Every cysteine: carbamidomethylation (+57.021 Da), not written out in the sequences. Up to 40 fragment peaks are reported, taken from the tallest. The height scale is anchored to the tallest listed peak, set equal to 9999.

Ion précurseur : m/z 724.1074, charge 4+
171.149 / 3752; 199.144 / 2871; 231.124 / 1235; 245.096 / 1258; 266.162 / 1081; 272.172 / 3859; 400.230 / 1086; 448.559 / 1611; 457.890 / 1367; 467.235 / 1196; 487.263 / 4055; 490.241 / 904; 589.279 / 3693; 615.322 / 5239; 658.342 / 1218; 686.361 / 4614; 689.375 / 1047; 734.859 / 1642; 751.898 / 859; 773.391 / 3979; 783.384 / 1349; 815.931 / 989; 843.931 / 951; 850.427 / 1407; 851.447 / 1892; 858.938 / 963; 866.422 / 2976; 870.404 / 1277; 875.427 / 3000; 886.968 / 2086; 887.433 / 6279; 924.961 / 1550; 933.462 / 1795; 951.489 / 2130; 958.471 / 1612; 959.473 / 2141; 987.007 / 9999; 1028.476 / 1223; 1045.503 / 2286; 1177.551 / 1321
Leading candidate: KHPTPQPM[Oxidation]PM[Oxidation]PPPPPSVSANSAQSQPR
Conf.: near certain
Alternative assignments: none
Mods: oxidation on M8 and oxidation on M10
Elemental formula: C124H197N37O39S2
Precursor error: -0.2 ppm
Intensity explained: 68%
Backbone bonds with an ion: 17 of 26
Precursor neutral mass: 2892.400 Da
Residues whose order the peaks leave open: K1-H2, P3-Q6, P7-M8, P9-M10, P15-S16, P26-R27
Fragment annotation:
171.149 / 3752 [?]; 199.144 / 2871 [?]; 231.124 / 1235 [?]; 245.096 / 1258 [PM[Oxidation] internal]; 266.162 / 1081 [b2+]; 272.172 / 3859 [y2+]; 400.230 / 1086 [y3+]; 448.559 / 1611 [?]; 457.890 / 1367 [b12+++]; 467.235 / 1196 [b8++]; 487.263 / 4055 [y4+]; 490.241 / 904 [b13+++]; 589.279 / 3693 [b10++]; 615.322 / 5239 [y5+]; 658.342 / 1218 [?]; 686.361 / 4614 [y6+]; 689.375 / 1047 [b6+]; 734.859 / 1642 [b13++]; 751.898 / 859 [?]; 773.391 / 3979 [y7+]; 783.384 / 1349 [b14++]; 815.931 / 989 [?]; 843.931 / 951 [?]; 850.427 / 1407 [y17-NH3++]; 851.447 / 1892 [?]; 858.938 / 963 [y17++]; 866.422 / 2976 [b16-H2O++]; 870.404 / 1277 [y8-NH3+]; 875.427 / 3000 [b16++]; 886.968 / 2086 [?]; 887.433 / 6279 [y8+]; 924.961 / 1550 [b17++]; 933.462 / 1795 [b8+]; 951.489 / 2130 [?]; 958.471 / 1612 [y9+]; 959.473 / 2141 [b18-H2O++]; 987.007 / 9999 [?]; 1028.476 / 1223 [y10-NH3+]; 1045.503 / 2286 [y10+]; 1177.551 / 1321 [b10+]

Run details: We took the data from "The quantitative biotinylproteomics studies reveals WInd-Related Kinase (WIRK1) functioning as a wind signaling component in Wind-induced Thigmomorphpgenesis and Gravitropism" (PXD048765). The sample comes from Arabidopsis thaliana. Conditions of this sample: material: aerial parts; treatment: wind 4 m/s for 5 min; genotype: MKK2-TurboID transgenic. Spectrometer: Orbitrap Fusion Lumos.